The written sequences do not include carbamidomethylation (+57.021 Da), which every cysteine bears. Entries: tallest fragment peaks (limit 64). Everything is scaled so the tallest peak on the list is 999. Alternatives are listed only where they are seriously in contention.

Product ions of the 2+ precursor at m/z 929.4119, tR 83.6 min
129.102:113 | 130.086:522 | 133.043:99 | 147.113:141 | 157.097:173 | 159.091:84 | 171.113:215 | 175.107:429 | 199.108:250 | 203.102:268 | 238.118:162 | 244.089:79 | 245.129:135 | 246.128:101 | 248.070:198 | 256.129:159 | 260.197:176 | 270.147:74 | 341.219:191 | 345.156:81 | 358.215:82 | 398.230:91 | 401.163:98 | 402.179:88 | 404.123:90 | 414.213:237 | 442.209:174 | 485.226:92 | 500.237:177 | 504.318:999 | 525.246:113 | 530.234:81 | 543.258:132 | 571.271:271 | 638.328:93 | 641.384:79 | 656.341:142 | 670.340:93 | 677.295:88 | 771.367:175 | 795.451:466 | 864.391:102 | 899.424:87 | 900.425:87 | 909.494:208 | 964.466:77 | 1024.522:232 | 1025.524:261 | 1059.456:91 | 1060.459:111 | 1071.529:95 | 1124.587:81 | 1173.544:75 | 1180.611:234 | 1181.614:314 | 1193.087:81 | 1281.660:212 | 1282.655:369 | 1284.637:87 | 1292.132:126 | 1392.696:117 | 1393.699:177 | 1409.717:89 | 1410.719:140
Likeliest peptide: SCLTNGFDVFECSPPK (prob. 0.90)
Mods: only the fixed ones; Elemental formula: C80H120N20O27S2; Calculated monoisotopic mass: 1856.8073 Da; Precursor error: +1.0 ppm; Explained intensity: 13%; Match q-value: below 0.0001; Taxon: Mus musculus; Measured neutral mass: 1856.809 Da; Order not shown by the fragments: S1-C2, L3-V9, F10-S13
Peak labels:
- y1, 147.11
- y3, 341.22
- y7, 864.39
- b2, 248.07
- y1-H2O, 129.10
- y1-NH3, 130.09
- y9-H2O, 1060.46
- immonium C(cam), 133.04
Apparently also in the isolation window: TTPTGWTLDQCIQTGVDNPGHPFIK [z=3] - b2 203.10, y2 260.20, y4 504.32, y7 795.45, y8 909.49, y9 1024.52, y11 1180.61, y12 1281.66, y13 1409.72

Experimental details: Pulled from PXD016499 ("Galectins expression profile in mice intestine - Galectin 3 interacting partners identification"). Sample source (organism): Mus musculus. Protease for the digest: trypsin. How were the ions fragmented? By HCD.